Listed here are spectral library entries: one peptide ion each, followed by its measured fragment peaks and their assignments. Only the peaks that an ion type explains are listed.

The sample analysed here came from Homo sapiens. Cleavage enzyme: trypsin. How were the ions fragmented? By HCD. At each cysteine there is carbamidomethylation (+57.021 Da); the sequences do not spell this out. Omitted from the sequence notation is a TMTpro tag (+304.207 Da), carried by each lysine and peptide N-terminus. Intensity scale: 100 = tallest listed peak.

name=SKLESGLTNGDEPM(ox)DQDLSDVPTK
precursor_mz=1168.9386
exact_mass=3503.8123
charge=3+
# m/z	rel. int.	Ion
305.213	13.1	tag ion
359.119	2.7	internal DQD
360.122	4.5	internal PM(ox)D
392.246	3.1	b1
451.318	27.8	y1
488.180	3.4	internal PM(ox)DQ
533.840	4.2	b4++
552.365	5.7	y2
577.356	3.4	b5++
603.207	6.6	internal PM(ox)DQD
605.867	6.0	b6++
631.408	3.4	y3-H2O
649.418	100.0	y3
662.407	4.9	b7++
712.932	5.6	b8++
748.486	20.7	y4
824.544	6.0	b2
833.417	4.4	y12++
863.513	7.6	y5
937.628	2.8	b3
950.543	15.6	y6
1063.629	6.4	y7
1066.672	7.1	b4
1153.703	2.6	b5
1178.656	3.6	y8
1210.726	2.9	b6
1295.814	2.9	a7
1306.715	2.7	y9
1323.810	8.3	b7
1421.741	2.6	y10
1424.854	8.7	b8
Probability: 0.90

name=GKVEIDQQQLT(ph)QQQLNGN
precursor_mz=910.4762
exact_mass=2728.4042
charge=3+
# m/z	rel. int.	Ion
172.071	18.2	y2-H2O
173.055	13.5	y2-NH3
190.082	13.8	y2
286.114	11.6	y3-H2O
287.098	17.7	y3-NH3
304.125	15.4	y3
305.213	43.8	tag ion
400.182	12.4	y4-NH3
447.306	12.5	b3++
511.826	41.2	b4++
568.368	26.7	b5++
625.882	76.3	b6++
689.911	51.7	b7++
753.940	74.0	b8++
809.455	13.1	b9-NH3++
817.969	100.0	b9++
874.512	42.5	b10++
916.030	50.7	b11-H3PO4++
980.058	23.3	b12-H3PO4++
1022.649	11.6	b4
1044.089	10.9	b13-H3PO4++
1044.587	21.2	b13-H3PO4++ isotope
1250.755	17.0	b6
Probability: 0.99